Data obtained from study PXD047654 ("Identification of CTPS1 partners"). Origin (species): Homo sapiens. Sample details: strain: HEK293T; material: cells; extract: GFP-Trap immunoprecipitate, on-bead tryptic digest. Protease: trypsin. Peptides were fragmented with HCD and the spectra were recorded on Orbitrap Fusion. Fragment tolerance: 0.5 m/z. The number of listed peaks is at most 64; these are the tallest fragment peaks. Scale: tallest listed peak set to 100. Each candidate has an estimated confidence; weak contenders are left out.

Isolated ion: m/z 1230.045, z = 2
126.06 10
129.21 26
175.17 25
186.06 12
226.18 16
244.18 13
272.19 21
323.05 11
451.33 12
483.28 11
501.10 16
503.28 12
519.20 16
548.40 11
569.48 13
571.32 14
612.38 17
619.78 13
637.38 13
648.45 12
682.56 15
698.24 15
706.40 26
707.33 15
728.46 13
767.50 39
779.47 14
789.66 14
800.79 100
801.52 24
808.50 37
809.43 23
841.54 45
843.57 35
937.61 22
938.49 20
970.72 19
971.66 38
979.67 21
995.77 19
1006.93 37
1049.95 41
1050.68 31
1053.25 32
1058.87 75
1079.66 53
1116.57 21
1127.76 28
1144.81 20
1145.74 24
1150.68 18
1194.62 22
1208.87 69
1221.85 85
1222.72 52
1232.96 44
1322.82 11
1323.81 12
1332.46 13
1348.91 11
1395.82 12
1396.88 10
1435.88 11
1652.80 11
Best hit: (ac)-MESEMETQSARAEEGFTQVTR
ID confidence: very likely
Elemental formula: C99H159N29O40S2
Calculated monoisotopic mass: 2458.0741 Da
Matched intensity: 12%
Bond coverage: 7 of 20
Protein: RNA-binding protein PNO1 (PNO1, Q9NRX1)
Measured neutral mass: 2458.075 Da
Order taken from the database: M1-E4, M5-E6, T7-R11, A12-E13, G15-T17, Q18-T20
Assigned peaks:
126.06 10 none
129.21 26 none
175.17 25 y_1
186.06 12 none
226.18 16 none
244.18 13 none
272.19 21 none
323.05 11 none
451.33 12 none
483.28 11 none
501.10 16 b_4-H2O
503.28 12 y_4
519.20 16 b_4
548.40 11 none
569.48 13 y_10^2
571.32 14 none
612.38 17 none
619.78 13 none
637.38 13 none
648.45 12 none
682.56 15 none
698.24 15 none
706.40 26 none
707.33 15 none
728.46 13 none
767.50 39 none
779.47 14 b_6
789.66 14 none
800.79 100 none
801.52 24 none
808.50 37 y_7
809.43 23 y_7+i
841.54 45 none
843.57 35 none
937.61 22 y_8
938.49 20 none
970.72 19 none
971.66 38 none
979.67 21 none
995.77 19 none
1006.93 37 none
1049.95 41 none
1050.68 31 none
1053.25 32 none
1058.87 75 none
1079.66 53 none
1116.57 21 none
1127.76 28 none
1144.81 20 none
1145.74 24 none
1150.68 18 none
1194.62 22 none
1208.87 69 none
1221.85 85 none
1222.72 52 none
1232.96 44 none
1322.82 11 b_11
1323.81 12 none
1332.46 13 none
1348.91 11 none
1395.82 12 none
1396.88 10 none
1435.88 11 none
1652.80 11 none